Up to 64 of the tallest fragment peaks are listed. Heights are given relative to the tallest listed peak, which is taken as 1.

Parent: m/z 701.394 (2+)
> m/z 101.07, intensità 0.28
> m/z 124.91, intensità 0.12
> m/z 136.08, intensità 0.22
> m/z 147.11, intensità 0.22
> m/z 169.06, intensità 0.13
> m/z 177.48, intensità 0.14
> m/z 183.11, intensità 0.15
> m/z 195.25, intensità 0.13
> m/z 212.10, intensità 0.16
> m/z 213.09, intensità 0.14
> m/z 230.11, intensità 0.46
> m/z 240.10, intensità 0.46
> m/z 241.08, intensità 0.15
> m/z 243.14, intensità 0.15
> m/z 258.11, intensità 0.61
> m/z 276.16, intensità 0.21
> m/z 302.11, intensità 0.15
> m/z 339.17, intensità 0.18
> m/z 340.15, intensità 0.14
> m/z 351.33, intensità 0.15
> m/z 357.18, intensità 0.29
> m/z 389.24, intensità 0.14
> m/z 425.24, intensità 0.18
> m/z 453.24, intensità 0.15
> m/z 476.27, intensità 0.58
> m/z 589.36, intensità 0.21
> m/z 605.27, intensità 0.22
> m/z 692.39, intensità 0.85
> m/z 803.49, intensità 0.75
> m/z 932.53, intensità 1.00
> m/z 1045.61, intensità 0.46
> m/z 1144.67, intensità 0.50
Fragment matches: y8 at 932.53; p-H2O 2+ at 692.39; y7 at 803.49; b2 at 258.11; y4 at 476.27; y10 at 1144.67; b2-H2O at 240.10; a2 at 230.11; y9 at 1045.61; b3 at 357.18; a1 at 101.07; y1 at 147.11; y2 at 276.16; y5 at 589.36; b3-H2O at 339.17; b4-NH3 at 453.24; b2-NH3 at 241.08; int. IE at 243.14; y3 at 389.24; b3-NH3 at 340.15
Match: QEVIETLLSLEK
P(correct): 99%
Molecular formula: C62H108N14O22 | Bond coverage: 9 of 11 | Protein: 26S proteasome non-ATPase regulatory subunit 12 (PSMD12, O00232) | Residues: 41-52 | Protein's organism: Homo sapiens | Residues the ladder does not order: Q1-E2, T6-L7

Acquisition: The origin of the sample is Homo sapiens. Recorded for this sample: run type: fraction series; strain: MHCC97H; material: cells; health: hepatocellular carcinoma; method: Q Exactive, data-dependent LC-MS/MS; fraction: fraction 6. Note that fragmentation was by HCD.